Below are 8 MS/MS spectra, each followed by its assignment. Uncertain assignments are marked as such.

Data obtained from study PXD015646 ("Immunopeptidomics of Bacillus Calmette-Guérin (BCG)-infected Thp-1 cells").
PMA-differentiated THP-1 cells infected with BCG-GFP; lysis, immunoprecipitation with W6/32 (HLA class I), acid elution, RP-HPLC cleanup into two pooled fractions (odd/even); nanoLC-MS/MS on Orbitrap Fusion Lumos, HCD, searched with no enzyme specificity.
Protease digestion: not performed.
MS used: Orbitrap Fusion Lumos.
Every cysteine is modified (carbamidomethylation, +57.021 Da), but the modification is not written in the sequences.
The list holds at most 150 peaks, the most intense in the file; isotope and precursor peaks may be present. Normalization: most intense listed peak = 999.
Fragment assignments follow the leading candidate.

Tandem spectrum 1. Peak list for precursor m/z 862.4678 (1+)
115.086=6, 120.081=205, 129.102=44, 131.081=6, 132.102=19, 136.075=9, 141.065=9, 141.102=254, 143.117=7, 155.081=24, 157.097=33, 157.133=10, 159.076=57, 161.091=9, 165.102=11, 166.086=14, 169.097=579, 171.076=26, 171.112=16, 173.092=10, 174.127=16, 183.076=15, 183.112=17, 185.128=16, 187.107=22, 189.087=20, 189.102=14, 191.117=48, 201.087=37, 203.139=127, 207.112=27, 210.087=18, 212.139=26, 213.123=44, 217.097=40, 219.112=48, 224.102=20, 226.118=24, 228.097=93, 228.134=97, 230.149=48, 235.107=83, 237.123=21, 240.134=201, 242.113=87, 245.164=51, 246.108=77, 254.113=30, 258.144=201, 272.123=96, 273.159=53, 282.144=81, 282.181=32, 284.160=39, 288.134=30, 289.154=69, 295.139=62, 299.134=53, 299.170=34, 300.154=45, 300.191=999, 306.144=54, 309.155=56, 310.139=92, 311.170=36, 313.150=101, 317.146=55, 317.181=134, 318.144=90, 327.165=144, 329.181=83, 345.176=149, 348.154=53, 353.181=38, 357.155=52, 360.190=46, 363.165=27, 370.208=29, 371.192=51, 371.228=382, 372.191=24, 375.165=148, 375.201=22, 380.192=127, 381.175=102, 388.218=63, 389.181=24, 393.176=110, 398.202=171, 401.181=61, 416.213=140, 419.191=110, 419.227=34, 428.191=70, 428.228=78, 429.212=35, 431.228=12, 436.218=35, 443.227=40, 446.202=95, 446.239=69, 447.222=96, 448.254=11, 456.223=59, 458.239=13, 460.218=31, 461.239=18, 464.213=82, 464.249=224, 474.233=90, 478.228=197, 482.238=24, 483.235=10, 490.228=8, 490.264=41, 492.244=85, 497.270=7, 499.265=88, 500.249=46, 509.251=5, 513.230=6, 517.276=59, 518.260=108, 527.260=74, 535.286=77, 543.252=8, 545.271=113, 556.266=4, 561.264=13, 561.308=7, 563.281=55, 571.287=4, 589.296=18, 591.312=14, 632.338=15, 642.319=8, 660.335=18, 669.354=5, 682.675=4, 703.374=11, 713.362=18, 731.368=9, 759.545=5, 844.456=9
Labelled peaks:
y1+	132.102
y2+	203.139
y3+	300.191
y4+	371.228
b2+	159.076
b3+	246.108
b4+	345.176
b5+	492.244
b6+	563.281
b7+	660.335
b8+	731.368
y2-H2O+	185.128
y3-H2O+	282.181
b4-H2O+	327.165
b5-H2O+	474.233
b6-H2O+	545.271
b7-H2O+	642.319
b8-H2O+	713.362
a2+	131.081
a4+	317.181
a5+	464.249
a6+	535.286
a7+	632.338
a8+	703.374
precursor-H2O+	844.456
internal-APA	240.134
immonium F	120.081
Rank 1: ASSVFAPAL 50%; alternatively FSTGVAPAL 45%
The fragments do not clearly separate these candidates.

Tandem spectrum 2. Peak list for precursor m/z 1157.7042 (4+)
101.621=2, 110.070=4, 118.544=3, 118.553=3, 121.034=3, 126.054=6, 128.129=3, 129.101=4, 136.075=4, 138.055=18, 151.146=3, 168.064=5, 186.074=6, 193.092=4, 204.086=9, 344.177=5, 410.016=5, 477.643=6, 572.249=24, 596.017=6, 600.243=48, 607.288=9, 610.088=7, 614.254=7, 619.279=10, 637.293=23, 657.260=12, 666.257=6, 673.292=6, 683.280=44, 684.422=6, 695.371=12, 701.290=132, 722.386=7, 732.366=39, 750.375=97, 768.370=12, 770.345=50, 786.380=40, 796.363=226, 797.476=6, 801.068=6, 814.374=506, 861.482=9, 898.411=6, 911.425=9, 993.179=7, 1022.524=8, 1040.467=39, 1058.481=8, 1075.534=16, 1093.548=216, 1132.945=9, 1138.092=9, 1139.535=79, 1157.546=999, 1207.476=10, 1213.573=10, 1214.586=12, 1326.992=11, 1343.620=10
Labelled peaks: nothing assigned
Rank 1: unknown

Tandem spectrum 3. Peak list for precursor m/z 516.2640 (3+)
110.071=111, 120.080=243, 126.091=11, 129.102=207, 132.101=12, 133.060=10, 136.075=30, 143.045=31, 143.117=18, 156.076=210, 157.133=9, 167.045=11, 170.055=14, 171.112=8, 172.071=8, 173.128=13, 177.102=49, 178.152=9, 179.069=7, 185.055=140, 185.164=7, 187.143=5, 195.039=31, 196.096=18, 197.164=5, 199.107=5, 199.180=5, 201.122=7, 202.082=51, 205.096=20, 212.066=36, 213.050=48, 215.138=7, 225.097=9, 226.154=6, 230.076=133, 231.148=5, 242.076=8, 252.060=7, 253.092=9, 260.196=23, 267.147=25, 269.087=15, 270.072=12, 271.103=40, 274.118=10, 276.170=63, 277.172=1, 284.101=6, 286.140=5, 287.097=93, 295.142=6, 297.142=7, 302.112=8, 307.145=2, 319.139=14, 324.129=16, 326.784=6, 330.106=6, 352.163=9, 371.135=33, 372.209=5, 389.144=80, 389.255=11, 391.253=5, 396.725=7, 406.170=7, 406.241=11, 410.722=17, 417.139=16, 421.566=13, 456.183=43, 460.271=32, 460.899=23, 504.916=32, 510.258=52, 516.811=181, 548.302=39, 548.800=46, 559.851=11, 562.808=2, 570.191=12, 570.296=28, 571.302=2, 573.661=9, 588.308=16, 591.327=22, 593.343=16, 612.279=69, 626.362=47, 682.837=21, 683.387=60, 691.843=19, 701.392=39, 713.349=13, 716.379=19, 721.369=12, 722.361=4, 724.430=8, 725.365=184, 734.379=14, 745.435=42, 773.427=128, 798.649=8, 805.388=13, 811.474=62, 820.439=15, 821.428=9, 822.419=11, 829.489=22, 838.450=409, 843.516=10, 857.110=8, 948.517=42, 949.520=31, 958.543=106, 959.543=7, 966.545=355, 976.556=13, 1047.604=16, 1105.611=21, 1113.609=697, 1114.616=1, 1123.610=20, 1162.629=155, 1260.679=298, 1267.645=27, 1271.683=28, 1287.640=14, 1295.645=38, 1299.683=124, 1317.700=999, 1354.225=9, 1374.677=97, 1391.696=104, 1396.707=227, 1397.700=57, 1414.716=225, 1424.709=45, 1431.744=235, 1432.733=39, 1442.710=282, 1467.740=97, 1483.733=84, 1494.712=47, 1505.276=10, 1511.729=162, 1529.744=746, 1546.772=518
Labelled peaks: nothing assigned
Rank 1: none found

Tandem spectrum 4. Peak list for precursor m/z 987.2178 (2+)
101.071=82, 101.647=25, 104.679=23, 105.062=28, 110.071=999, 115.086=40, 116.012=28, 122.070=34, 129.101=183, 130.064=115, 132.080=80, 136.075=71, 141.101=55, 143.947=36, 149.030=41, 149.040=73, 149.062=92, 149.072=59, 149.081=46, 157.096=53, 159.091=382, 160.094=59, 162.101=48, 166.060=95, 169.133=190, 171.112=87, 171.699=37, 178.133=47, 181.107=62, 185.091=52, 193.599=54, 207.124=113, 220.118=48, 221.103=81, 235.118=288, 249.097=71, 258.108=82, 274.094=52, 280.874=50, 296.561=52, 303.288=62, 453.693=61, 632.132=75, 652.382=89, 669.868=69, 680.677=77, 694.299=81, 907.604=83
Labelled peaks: nothing assigned
Rank 1: no peptide assigned

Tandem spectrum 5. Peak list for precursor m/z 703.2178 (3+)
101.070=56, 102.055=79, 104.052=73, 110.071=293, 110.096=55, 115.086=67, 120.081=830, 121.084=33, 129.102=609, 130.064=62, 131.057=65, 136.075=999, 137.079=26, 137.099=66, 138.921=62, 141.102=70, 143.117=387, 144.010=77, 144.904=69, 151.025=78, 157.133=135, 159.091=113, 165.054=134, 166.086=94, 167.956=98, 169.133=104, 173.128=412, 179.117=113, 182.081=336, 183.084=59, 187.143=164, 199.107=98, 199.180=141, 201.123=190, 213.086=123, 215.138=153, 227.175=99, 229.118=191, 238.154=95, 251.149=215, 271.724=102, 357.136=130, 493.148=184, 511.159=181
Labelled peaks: nothing assigned
Rank 1: unknown

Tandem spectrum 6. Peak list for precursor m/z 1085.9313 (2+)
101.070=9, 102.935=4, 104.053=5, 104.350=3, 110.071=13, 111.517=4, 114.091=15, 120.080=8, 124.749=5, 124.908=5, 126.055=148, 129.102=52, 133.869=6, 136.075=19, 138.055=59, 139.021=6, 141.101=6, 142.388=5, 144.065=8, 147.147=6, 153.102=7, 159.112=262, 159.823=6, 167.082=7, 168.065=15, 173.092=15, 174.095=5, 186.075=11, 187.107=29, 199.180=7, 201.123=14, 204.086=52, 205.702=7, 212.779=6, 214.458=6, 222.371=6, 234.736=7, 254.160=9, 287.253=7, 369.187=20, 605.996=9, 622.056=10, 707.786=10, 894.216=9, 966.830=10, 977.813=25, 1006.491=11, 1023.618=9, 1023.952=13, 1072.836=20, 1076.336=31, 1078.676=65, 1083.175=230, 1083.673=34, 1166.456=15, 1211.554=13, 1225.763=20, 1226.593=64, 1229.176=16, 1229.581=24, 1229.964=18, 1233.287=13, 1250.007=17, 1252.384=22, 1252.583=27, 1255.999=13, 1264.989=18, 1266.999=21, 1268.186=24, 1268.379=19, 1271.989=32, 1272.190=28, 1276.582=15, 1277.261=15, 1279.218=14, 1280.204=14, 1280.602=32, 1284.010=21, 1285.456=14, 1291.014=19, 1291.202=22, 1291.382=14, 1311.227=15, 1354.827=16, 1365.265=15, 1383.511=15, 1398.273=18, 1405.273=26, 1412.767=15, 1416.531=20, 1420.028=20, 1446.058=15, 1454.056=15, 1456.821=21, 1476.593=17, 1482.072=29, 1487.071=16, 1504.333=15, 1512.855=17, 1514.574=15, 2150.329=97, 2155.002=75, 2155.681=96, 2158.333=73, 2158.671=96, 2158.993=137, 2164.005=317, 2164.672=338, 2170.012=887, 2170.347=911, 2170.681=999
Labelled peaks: nothing assigned
Rank 1: unknown

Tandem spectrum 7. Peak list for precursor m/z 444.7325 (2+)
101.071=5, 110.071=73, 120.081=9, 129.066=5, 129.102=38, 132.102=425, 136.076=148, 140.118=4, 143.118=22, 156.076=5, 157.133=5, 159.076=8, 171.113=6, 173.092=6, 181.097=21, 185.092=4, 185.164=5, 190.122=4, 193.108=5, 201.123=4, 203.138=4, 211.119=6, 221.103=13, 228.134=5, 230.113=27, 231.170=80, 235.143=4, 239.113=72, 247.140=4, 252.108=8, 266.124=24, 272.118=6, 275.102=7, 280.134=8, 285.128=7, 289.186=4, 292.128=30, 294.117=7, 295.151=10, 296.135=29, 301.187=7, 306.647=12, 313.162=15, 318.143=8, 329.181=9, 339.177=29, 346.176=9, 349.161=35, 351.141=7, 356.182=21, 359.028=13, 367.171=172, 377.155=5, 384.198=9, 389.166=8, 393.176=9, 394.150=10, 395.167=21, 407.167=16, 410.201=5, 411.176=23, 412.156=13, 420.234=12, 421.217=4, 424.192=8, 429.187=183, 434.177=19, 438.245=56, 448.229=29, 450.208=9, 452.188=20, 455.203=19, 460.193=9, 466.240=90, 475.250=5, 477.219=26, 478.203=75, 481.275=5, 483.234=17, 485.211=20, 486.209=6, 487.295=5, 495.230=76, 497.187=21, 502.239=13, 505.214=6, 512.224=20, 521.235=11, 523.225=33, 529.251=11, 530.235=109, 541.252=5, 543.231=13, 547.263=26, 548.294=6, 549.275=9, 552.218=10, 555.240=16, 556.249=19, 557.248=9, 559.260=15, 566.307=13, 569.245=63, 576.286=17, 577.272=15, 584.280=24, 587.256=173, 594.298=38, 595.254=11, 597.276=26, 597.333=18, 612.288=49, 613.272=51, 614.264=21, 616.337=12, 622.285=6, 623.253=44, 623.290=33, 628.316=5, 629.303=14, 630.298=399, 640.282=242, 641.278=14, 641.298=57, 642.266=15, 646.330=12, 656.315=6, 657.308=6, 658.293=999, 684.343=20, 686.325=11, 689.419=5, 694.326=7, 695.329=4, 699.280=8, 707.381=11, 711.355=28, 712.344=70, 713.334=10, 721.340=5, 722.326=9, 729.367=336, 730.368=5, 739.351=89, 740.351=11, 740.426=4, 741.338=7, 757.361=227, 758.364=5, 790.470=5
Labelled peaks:
y1+	132.102
y2+	231.170
y6+	597.333
b2+	292.128
b3+	429.187
b4+	530.235
b5+	587.256
b6+	658.293
b7+	757.361
y7-H2O+	707.381
b2-NH3+	275.102
b3-H2O+	411.176
b3-NH3+	412.156
b4-H2O+	512.224
b5-H2O+	569.245
b5-H2O++	285.128
b6-H2O+	640.282
b7-H2O+	739.351
a4+	502.239
a5+	559.260
a6+	630.298
a7+	729.367
internal-GA	129.066
internal-AV-CO	143.118
internal-TG	159.076
internal-AV	171.113
internal-HT-CO	211.119
internal-HT-H2O	221.103
internal-GAV	228.134
internal-TGA	230.113
internal-HT	239.113
internal-QH	266.124
internal-HTG	296.135
internal-TGAV	329.181
internal-QHT-H2O	349.161
internal-QHT	367.171
internal-QHTG	424.192
immonium Q	101.071
immonium H	110.071
immonium Y	136.076
a7+ M+1	730.368
b7-H2O+ M+1	740.351
b7+ M+1	758.364
Rank 1: YQHTGAVL 90%
Error: +0.4 ppm
Order not fixed by the main ion series: Y1-Q2

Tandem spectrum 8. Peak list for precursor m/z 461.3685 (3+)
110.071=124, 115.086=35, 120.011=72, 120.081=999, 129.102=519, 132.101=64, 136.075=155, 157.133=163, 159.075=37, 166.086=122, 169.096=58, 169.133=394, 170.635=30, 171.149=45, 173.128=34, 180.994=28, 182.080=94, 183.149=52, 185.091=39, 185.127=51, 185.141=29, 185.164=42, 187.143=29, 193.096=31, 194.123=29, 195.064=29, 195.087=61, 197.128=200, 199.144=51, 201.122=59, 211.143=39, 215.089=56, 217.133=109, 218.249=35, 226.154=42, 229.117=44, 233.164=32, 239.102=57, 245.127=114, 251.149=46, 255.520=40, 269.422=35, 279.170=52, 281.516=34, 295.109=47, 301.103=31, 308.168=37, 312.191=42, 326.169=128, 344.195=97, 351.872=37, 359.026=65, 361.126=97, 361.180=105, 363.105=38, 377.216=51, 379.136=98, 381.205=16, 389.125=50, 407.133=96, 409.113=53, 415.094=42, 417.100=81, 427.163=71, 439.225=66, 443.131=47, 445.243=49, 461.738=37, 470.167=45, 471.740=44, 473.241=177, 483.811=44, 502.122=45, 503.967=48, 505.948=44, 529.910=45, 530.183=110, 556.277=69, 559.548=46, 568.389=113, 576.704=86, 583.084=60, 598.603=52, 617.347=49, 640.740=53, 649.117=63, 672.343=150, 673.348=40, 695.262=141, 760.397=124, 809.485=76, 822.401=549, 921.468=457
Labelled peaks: nothing assigned
Rank 1: none found